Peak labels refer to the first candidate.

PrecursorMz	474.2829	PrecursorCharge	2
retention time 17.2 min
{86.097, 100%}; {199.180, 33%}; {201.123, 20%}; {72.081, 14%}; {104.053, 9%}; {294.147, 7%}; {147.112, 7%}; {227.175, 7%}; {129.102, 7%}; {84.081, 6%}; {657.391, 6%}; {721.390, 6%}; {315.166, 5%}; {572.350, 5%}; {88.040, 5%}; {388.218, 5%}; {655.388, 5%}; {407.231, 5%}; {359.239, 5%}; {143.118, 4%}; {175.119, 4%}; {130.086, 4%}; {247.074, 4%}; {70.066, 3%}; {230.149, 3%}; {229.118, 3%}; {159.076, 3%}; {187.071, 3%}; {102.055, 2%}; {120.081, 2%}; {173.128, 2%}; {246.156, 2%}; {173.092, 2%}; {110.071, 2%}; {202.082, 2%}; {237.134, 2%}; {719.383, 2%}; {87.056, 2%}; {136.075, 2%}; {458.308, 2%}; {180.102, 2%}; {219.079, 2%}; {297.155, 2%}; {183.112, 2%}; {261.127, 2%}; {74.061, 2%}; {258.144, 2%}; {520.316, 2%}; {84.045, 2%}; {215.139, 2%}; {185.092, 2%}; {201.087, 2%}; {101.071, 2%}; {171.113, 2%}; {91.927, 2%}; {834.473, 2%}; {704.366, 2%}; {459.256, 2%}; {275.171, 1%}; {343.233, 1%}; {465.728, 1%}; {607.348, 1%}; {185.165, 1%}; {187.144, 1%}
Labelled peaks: 147.11 is y1 +K, 294.15 is y2 +M(+15.99), 407.23 is y3 +I, 520.32 is y4 +I, 607.35 is y5 +S, 721.39 is y6 +N, 834.47 is y7 +L, 227.18 is b2 +LL, 129.10 is y1-H2O, 130.09 is y1-NH3, 230.15 is y2-CH4SO, 343.23 is y3-CH4SO, 657.39 is y6-CH4SO, 704.37 is y6-NH3, 199.18 is a2, 173.13 is int. SI-CO, 183.11 is int. SI-H2O, 201.12 is int. SI, 202.08 is int. NS, 261.13 is int. IM(+15.99), 297.16 is int. LNS-H2O, 315.17 is int. LNS, 84.08 is imm K-NH3, 86.10 is imm L/I, 87.06 is imm N, 104.05 is imm M
Interpretation: LLNSIIM(+15.99)K, probability 99%
Modified residues: oxidation on M7 | Monoisotopic mass: 946.5521 Da | Precursor mass error: -0.9 ppm | Intensity explained: 69% | Bonds covered: 7 of 7 | Protein match: Methylenetetrahydrofolate--tRNA-(uracil-5-)-methyltransferase TrmFO (trmFO, A3DCM0) | Residues the ladder does not order: none
Apparently also in the isolation window: DIM(+15.99)NVLAR [z=2] - 175.12 is y1, 229.12 is b2, 246.16 is y2, 359.24 is y3, 458.31 is y4, 572.35 is y5, 719.38 is y6

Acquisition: The sample: organism: SEM1b microbial consortium (Ruminiclostridium thermocellum, Coprothermobacter proteolyticus, Methanothermobacter thermautotrophicus and others); material: cells from culture; medium: spruce cellulose medium; time: 18 h. Proteolytic enzyme: trypsin. How were the spectra acquired? On Q Exactive, using HCD.